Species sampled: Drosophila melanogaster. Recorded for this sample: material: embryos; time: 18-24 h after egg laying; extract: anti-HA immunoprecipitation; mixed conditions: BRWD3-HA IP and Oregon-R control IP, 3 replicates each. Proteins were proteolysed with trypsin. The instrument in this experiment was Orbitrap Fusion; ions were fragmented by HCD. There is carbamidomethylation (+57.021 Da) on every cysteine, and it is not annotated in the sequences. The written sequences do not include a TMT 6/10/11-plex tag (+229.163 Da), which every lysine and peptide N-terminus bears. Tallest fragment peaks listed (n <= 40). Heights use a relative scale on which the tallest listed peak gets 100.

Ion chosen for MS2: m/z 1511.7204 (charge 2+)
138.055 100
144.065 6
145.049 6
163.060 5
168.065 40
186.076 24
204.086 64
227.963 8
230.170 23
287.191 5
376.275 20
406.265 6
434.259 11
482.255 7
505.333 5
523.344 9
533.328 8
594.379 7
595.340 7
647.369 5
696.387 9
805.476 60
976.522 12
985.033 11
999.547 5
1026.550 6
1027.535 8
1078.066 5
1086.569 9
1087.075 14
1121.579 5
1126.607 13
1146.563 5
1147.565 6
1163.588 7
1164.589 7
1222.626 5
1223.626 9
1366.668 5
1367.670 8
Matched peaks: -
Shortlist: no peptide assigned
Observed mass: 3021.426 Da